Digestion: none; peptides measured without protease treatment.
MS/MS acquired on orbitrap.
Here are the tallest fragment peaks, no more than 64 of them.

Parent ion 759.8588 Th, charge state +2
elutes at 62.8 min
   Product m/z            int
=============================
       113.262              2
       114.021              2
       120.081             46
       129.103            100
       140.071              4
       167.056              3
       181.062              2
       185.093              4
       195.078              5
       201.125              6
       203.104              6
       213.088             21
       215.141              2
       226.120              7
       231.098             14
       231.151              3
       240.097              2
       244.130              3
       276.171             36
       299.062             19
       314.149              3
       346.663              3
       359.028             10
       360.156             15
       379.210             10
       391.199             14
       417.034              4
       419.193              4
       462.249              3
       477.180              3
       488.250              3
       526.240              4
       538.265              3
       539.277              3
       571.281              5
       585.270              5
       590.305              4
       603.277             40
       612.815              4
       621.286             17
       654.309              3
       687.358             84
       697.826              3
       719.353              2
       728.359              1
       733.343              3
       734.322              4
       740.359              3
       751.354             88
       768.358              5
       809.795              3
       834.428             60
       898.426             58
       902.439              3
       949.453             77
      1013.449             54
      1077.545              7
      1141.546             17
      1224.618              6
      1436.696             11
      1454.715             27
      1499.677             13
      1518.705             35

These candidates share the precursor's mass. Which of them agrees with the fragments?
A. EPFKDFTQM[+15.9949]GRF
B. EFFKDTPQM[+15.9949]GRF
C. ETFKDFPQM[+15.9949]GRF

ETFKDFPQM[+15.9949]GRF, candidate C. Ion types: b and y; matched: 3 for A, 5 for B and 11 for C.

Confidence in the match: very strong
Peaks accounted for: 120.081 -> immonium F, 203.104 -> a_2, 213.088 -> b_2-H2O, 226.120 -> PQ internal, 231.098 -> b_2, 244.130 -> KD internal, 276.171 -> FK internal, 360.156 -> b_3-H2O, 379.210 -> y_3, 391.199 -> FKD internal, 462.249 -> y_4-CH4SO, 488.250 -> b_4-H2O, 526.240 -> y_4, 538.265 -> FKDF internal, 539.277 -> y_9-CH4SO^2, 571.281 -> y_9^2, 590.305 -> y_5-CH4SO, 603.277 -> b_5-H2O, 621.286 -> b_5, 654.309 -> y_5, 687.358 -> y_6-CH4SO, 734.322 -> y_6-NH3, 740.359 -> a_6, 751.354 -> y_6, 768.358 -> b_6, 834.428 -> y_7-CH4SO, 898.426 -> y_7, 949.453 -> y_8-CH4SO, 1013.449 -> y_8, 1077.545 -> y_9-CH4SO, 1141.546 -> y_9, 1224.618 -> y_10-CH4SO, 1518.705 -> p